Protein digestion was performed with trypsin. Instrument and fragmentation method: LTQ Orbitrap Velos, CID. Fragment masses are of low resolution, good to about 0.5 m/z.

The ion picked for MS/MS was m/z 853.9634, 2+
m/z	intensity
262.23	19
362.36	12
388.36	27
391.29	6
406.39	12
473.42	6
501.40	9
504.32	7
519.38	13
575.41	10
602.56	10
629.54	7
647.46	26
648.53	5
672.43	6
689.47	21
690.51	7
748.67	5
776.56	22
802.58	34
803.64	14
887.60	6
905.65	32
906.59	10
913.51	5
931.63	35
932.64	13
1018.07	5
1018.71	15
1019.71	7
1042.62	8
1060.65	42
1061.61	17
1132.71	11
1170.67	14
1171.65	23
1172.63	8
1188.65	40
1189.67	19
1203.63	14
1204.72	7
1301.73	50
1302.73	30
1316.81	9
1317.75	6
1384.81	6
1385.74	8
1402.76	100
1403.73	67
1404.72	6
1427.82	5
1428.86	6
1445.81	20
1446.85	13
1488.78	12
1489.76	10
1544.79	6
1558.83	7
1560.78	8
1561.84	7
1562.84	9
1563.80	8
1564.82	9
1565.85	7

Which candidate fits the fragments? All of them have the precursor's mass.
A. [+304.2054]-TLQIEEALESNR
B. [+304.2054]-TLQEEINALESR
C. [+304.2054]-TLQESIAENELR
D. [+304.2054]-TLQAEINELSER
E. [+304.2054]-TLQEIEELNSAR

Choose B, [+304.2054]-TLQEEINALESR. Looking at matched b and y ions, we get 8 for A, 20 for B, 8 for C, 11 for D and 10 for E.

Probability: 99%
Peak assignments: 262.23 -> y2, 391.29 -> y3, 406.39 -> b1, 501.40 -> b2-H2O, 504.32 -> y4, 519.38 -> b2, 575.41 -> y5, 629.54 -> b3-H2O, 647.46 -> b3, 648.53 -> b3 isotope, 672.43 -> y6-NH3, 689.47 -> y6, 690.51 -> y6 isotope, 748.67 -> a4, 776.56 -> b4, 802.58 -> y7, 803.64 -> y7 isotope, 887.60 -> b5-H2O, 905.65 -> b5, 906.59 -> b5 isotope, 913.51 -> y8-H2O, 931.63 -> y8, 932.64 -> y8 isotope, 1018.71 -> b6, 1019.71 -> b6 isotope, 1042.62 -> y9-H2O, 1060.65 -> y9, 1061.61 -> y9 isotope, 1132.71 -> b7, 1170.67 -> y10-H2O, 1171.65 -> y10-NH3, 1172.63 -> y10-NH3 isotope, 1188.65 -> y10, 1189.67 -> y10 isotope, 1203.63 -> b8, 1204.72 -> b8 isotope, 1301.73 -> y11, 1302.73 -> y11 isotope, 1316.81 -> b9, 1317.75 -> b9 isotope, 1427.82 -> b10-H2O, 1428.86 -> b10-NH3, 1445.81 -> b10, 1446.85 -> b10 isotope